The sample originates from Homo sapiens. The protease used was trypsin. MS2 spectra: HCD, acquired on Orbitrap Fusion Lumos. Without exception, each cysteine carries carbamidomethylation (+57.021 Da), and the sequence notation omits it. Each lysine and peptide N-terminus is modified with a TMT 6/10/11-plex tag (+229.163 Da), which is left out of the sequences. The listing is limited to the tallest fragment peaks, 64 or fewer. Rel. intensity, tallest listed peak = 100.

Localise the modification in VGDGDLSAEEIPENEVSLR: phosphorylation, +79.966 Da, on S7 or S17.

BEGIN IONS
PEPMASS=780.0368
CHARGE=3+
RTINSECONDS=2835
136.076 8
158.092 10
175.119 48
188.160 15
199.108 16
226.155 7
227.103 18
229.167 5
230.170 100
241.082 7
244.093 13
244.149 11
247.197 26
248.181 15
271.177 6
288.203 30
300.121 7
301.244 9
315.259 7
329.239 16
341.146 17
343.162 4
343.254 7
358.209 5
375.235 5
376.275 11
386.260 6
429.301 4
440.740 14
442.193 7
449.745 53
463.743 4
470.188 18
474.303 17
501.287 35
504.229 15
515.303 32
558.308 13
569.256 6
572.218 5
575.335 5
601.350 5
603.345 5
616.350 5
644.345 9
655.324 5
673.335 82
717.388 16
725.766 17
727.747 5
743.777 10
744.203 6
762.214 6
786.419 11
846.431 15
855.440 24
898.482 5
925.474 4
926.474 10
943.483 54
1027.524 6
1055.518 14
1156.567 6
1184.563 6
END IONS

The fragment evidence, y4 at 474.303, y6 at 717.388 and y8 at 943.483, agrees with S7 but not with S17. The modification is on S7: VGDGDLS[Phospho]AEEIPENEVSLR.

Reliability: very high, 99%
Peak labels:
- y1, 175.119
- y2, 288.203
- y3, 375.235
- y4, 474.303
- y5, 603.345
- y6, 717.388
- y7, 846.431
- y8, 943.483
- b1, 329.239
- b2, 386.260
- b3, 501.287
- b4, 558.308
- b5, 673.335
- b6, 786.419
- y1-NH3, 158.092
- y2-NH3, 271.177
- y3-NH3, 358.209
- y8-H2O, 925.474
- b5-H2O, 655.324
- b7-H3PO4, 855.440
- b8-H3PO4, 926.474
- b9-H3PO4, 1055.518
- b10-H3PO4, 1184.563
- a1, 301.244
- int PE-CO, 199.108
- int PE, 227.103
- int EN, 244.093
- int PEN, 341.146
- int NEV, 343.162
- int PENE, 470.188
- int PENEV, 569.256
- tag ion, 230.170